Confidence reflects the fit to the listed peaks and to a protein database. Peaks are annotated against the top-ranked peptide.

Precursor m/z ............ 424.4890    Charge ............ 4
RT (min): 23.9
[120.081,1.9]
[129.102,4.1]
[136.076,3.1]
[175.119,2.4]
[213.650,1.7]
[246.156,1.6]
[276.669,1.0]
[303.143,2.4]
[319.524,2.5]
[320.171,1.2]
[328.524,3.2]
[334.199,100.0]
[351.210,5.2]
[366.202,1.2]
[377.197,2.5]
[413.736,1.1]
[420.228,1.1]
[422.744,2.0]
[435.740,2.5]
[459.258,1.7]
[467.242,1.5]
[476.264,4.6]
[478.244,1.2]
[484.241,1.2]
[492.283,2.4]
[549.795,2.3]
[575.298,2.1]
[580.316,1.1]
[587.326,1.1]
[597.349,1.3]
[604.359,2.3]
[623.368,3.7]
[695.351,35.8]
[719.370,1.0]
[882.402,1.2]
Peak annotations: 175.12 = y1 +R, 246.16 = y2 +A, 377.20 = y3 +M, 478.24 = y4 +T, 575.30 = y5 +P, 366.20 = y6^2 +R, 334.20 = y8^3 +LR, 459.26 = y11^3 +FLD, 320.17 = b2 +YR, 467.24 = b3 +F, 695.35 = b5 +LD, 435.74 = y7-17^2, 492.28 = y8-17^2, 549.80 = y9-17^2, 303.14 = b2-17, 420.23 = p-17^4, 120.08 = immonium F, 136.08 = immonium Y
Best match: YRFLDLRRPTMAR - 99%
Chemical formula: C75H123N25O18S | Theoretical neutral mass: 1693.9199 Da | Matched intensity: 81% | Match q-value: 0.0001 | Protein: Aspartate--tRNA(Asp/Asn) ligase (aspS, B2UKU7) | Position in protein: 133-145 | Species: Akkermansia muciniphila

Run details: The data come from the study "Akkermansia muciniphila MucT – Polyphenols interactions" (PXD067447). The sample originates from Akkermansia muciniphila ATCC BAA-835. Cell pellets lysed by sonication in Tris buffer, proteins reduced, alkylated and trypsin digested; peptides analysed by nanoLC-MS/MS on an nLC1000 with an Orbitrap Exploris 480. Proteins were proteolysed with trypsin. The fragmentation method was HCD, and the measurements were made on Orbitrap Exploris 480.